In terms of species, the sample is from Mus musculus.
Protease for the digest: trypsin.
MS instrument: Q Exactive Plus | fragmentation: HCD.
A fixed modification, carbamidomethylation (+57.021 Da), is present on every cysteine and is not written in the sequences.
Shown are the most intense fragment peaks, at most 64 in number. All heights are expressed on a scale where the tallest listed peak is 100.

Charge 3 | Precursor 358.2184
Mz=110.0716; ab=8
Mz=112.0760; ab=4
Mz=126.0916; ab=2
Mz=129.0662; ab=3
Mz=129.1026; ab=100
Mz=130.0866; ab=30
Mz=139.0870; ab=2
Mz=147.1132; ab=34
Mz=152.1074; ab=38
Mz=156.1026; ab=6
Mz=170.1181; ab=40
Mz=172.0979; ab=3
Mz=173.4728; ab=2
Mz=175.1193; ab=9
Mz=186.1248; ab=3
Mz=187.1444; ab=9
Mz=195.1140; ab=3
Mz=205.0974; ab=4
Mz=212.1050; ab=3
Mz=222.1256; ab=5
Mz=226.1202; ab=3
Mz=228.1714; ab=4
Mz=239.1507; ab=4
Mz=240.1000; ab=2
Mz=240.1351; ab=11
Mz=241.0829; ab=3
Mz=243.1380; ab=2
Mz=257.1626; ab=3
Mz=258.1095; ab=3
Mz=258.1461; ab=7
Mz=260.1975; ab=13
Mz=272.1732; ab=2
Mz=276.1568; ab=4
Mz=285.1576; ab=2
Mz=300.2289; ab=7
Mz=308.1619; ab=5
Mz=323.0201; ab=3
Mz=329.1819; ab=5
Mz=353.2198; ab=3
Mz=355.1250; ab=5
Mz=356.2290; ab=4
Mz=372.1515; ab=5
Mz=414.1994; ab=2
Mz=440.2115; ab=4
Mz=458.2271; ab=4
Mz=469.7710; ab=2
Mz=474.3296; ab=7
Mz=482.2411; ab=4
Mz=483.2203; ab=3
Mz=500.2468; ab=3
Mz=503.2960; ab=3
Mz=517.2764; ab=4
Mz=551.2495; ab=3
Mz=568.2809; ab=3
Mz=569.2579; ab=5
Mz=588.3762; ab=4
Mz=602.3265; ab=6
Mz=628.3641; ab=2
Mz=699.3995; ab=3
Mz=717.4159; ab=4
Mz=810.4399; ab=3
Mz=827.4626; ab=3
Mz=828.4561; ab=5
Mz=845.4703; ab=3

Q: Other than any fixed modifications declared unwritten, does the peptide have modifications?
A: Yes; hydroxyisobutyrylation on K6.

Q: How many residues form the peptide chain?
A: Peptide length = 8 residues.

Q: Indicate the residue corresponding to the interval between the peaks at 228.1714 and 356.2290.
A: Between the peaks lies a gap of 128.0576, matching glutamine (Q), for which the residue mass is 128.0586.

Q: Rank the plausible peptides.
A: VKQENK(hib)LK
Conf.: high

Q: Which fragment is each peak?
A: 129.1026 [y1-18], 130.0866 [y1-17], 147.1132 [y1], 228.1714 [b2], 243.1380 [b4^2], 260.1975 [y2], 356.2290 [b3], 372.1515 [int(QEN)], 440.2115 [int(ENK(hib)-18)], 458.2271 [int(ENK(hib))], 474.3296 [y3], 500.2468 [int(KQEN)], 588.3762 [y4], 699.3995 [y5-18], 717.4159 [y5], 827.4626 [y6-18], 828.4561 [y6-17], 845.4703 [y6]

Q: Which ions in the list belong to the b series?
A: b2, b3 and b4.

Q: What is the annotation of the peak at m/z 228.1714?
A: m/z 228.1714 is b2: the first 2 residues (VK), charge 1+.